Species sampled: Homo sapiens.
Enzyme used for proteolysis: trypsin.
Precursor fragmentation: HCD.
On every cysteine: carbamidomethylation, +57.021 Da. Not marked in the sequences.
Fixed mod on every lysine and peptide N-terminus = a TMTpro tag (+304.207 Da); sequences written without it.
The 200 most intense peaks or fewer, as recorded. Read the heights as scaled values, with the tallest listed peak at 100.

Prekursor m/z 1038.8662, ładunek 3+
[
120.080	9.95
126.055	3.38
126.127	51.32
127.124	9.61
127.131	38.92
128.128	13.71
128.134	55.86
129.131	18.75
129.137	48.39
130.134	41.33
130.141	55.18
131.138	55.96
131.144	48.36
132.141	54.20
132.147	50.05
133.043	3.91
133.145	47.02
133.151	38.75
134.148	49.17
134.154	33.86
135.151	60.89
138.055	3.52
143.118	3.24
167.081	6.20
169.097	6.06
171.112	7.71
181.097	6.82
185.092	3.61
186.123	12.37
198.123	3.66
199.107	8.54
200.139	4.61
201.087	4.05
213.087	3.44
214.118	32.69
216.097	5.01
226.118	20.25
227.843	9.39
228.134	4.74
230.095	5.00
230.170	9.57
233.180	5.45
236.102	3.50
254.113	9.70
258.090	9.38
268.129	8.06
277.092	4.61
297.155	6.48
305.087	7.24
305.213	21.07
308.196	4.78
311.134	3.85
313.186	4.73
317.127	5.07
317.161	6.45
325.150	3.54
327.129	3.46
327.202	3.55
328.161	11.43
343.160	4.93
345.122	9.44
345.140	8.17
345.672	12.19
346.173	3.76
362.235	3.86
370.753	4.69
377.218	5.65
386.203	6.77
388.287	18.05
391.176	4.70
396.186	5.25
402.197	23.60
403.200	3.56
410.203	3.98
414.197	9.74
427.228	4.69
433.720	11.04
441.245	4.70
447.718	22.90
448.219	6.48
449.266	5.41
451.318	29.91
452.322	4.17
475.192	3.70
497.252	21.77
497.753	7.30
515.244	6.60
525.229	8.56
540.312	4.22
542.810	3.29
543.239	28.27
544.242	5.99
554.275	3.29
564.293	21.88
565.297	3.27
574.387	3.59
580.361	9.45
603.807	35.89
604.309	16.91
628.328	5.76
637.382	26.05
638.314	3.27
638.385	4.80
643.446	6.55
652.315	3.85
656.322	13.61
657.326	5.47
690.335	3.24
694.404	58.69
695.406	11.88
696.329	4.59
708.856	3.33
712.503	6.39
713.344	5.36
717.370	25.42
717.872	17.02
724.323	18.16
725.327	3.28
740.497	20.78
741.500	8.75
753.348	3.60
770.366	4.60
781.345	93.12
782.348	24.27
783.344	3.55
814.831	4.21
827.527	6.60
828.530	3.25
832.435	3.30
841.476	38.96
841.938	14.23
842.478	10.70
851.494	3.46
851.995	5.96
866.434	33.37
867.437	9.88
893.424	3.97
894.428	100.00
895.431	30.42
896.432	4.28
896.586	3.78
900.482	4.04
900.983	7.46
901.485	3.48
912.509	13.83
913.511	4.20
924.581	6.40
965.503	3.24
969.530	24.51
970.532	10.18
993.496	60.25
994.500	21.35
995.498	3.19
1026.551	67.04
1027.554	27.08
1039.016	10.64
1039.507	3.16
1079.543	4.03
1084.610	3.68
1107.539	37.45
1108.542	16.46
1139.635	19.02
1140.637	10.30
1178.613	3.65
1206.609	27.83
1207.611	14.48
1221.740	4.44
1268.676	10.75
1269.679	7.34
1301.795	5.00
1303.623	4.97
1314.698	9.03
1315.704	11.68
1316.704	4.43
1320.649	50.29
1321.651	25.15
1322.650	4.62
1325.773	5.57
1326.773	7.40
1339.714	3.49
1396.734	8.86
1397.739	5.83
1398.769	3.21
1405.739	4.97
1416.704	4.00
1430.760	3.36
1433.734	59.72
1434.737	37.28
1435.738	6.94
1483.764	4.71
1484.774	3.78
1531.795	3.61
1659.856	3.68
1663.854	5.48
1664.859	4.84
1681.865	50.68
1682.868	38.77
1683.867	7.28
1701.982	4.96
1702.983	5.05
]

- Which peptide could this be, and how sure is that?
  GSDCGIVNVNIPTSGAEIGGAFGGEK (strong)

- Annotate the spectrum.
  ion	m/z
immonium F	120.080
tag reporter	126.127
tag reporter	127.124
tag reporter	127.131
tag reporter	128.128
tag reporter	128.134
tag reporter	129.131
tag reporter	129.137
tag reporter	130.134
tag reporter	130.141
tag reporter	131.138
tag reporter	131.144
tag reporter	132.141
tag reporter	132.147
immonium C(cam)	133.043
tag reporter	133.145
tag reporter	133.151
tag reporter	134.148
tag reporter	134.154
tag reporter	135.151
int. GI-CO	143.118
int. GI	171.112
int. PT-H2O	181.097
int. VN-CO	186.123
int. PT	199.107
int. NI-CO	200.139
int. AE	201.087
int. VN	214.118
int. SGA	216.097
int. NI	228.134
cleaved tag	305.213
int. VNV	313.186
int. IVN	327.202
int. NVN	328.161
int. PTSG	343.160
int. SGAE	345.140
b1	362.235
int. PTSGA	414.197
int. VNVN	427.228
int. NVNI	441.245
b2	449.266
y1	451.318
y1 isotope	452.322
int. PTSGAE	543.239
int. PTSGAE isotope	544.242
b3	564.293
b3 isotope	565.297
y2	580.361
y3	637.382
y3 isotope	638.385
y4	694.404
y4 isotope	695.406
a4	696.329
b4	724.323
b4 isotope	725.327
a5	753.348
b5	781.345
b5 isotope	782.348
b5 2nd isotope	783.344
y15-H2O++	832.435
y5	841.476
y5 isotope	842.478
a6	866.434
a6 isotope	867.437
b6	894.428
b6 isotope	895.431
b6 2nd isotope	896.432
y6	912.509
y6 isotope	913.511
a7	965.503
y7	969.530
y7 isotope	970.532
b7	993.496
b7 isotope	994.500
b7 2nd isotope	995.498
y8	1026.551
y8 isotope	1027.554
a8	1079.543
b8	1107.539
b8 isotope	1108.542
y9	1139.635
y9 isotope	1140.637
a9	1178.613
b9	1206.609
b9 isotope	1207.611
y10	1268.676
y10 isotope	1269.679
b10-NH3	1303.623
b10	1320.649
b10 isotope	1321.651
b10 2nd isotope	1322.650
y11	1339.714
y12	1396.734
y12 isotope	1397.739
a11	1405.739
b11-NH3	1416.704
b11	1433.734
b11 isotope	1434.737
b11 2nd isotope	1435.738
y13	1483.764
y13 isotope	1484.774
y15-H2O	1663.854
y15-H2O isotope	1664.859
y15	1681.865
y15 isotope	1682.868
y15 2nd isotope	1683.867

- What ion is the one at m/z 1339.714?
  The ion y11 gives the peak at m/z 1339.714; it corresponds to the last 11 residues (AEIGGAFGGEK), charge 1+.

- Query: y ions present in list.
  y1, y2, y3, y4, y5, y6, y7, y8, y9, y10, y11, y12, y13 and y15.

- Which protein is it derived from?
  Alpha-aminoadipic semialdehyde dehydrogenase (ALDH7A1, P49419), residues 475 to 500.

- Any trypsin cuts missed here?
  There are none.